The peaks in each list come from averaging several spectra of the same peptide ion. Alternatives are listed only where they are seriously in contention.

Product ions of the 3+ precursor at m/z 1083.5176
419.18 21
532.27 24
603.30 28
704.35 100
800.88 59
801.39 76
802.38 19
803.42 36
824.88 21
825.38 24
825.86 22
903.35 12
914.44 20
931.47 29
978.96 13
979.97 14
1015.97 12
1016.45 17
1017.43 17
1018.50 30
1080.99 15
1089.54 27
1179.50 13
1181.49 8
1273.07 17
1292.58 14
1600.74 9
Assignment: WSGQEWELYLENLPADVEASQVTALDER [99%]
Mods: none
Formula: C144H214N36O50
Calculated mass: 3247.5310 Da
Explained peaks: 419.18 is y3, 532.27 is y4, 603.30 is y5, 704.35 is y6, 800.88 is y15^2, 801.39 is y15^2 isotope, 803.42 is y7, 903.35 is b7, 914.44 is y17^2, 931.47 is y8, 978.96 is y18^2, 1018.50 is y9, 1089.54 is y10, 1179.50 is b9, 1292.58 is b10, 1600.74 is y15

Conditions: Sample species: Zea mays. The data were collected using CID fragmentation.